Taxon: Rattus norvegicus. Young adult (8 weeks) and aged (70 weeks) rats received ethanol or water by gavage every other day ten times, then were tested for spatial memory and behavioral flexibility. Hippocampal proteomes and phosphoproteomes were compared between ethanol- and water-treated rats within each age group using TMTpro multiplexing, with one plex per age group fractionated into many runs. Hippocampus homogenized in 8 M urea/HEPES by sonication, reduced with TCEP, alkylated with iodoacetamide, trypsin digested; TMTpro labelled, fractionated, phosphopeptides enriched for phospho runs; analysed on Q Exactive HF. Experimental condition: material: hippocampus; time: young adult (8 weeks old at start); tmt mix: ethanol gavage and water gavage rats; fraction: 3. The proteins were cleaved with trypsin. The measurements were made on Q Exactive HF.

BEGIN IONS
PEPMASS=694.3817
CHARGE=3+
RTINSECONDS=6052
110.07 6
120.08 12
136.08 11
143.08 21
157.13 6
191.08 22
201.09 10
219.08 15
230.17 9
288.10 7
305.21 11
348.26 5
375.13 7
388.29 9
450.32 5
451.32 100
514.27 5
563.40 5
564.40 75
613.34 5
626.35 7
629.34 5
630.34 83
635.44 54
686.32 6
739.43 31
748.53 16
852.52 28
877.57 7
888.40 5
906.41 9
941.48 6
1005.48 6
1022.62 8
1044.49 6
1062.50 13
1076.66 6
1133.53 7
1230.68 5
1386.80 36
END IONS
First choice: SMSSPTIMAVGAAELALK(+304.21)
Assignment confidence: 0.99
Lower-ranked matches: -
Mods: a TMTpro tag on K18 | Elemental formula: C84[13C]7H158N20[15N]2O28S2 | Monoisotopic mass: 2080.1233 Da | Precursor mass error: -0.0 ppm | Share of listed intensity explained: 60% | Bonds covered: 10 of 17 | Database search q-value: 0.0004 | Protein's organism: Rattus norvegicus | Neutral mass: 2080.123 Da
Identified fragments:
ion	m/z
y1	451.32
y2	564.40
y3	635.44
a2	191.08
int(AA)	143.08
y4	748.53
b2	219.08
b11	1062.50
tag ion	305.21
int(AE)	201.09
b9	906.41
b4-H2O	375.13
b12	1133.53
b3-H2O	288.10
y5	877.57
b7-H2O	686.32
b11-H2O	1044.49
y8	1076.66
b10	1005.48
b9-H2O	888.40
int(PTIMA)	514.27
int(PTIMAV)	613.34